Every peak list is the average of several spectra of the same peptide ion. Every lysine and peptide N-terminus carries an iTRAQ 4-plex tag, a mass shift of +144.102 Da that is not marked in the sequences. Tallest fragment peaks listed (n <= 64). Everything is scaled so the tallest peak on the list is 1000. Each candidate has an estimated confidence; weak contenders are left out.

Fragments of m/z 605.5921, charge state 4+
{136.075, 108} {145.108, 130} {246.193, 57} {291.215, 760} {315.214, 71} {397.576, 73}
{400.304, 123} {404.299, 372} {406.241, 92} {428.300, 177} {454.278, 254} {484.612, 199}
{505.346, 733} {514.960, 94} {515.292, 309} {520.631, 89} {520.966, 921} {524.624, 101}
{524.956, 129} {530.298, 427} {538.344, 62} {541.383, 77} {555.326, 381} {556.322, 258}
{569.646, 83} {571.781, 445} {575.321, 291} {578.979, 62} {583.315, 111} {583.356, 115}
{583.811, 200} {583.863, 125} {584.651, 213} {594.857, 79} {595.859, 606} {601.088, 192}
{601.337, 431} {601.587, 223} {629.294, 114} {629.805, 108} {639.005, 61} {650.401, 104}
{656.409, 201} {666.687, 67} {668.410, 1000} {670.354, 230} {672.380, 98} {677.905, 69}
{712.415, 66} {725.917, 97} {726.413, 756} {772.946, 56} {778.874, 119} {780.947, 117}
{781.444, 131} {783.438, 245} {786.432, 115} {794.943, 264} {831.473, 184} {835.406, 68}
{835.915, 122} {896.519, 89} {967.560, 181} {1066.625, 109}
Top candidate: KGISEKDFNHYYTLK
Posterior probability: 0.99
Modifications: only the fixed ones; Elemental formula: C101[13C]12H175N25[15N]4O29; Explained intensity: 49%; Cleavages seen: 8 of 14; Protein's organism: Plasmodium falciparum
Interpreted peaks:
- y1, 291.215
- y2, 404.299
- y3, 505.346
- y4, 668.410
- y5, 831.473
- b6++, 538.344
- b7++, 595.859
- b7+++, 397.576
- b9++, 726.413
- b9+++, 484.612
- b10++, 794.943
- b10+++, 530.298
- b11+++, 584.651
- b12+++, 639.005
- y4-H2O, 650.401
- p-H2O++++, 601.088
- p-NH3++++, 601.337
- Y immonium, 136.075
- tag ion, 145.108
- p-NH3++++ 13C, 601.587

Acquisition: Biological source: Plasmodium falciparum. Fragment ions were generated by HCD.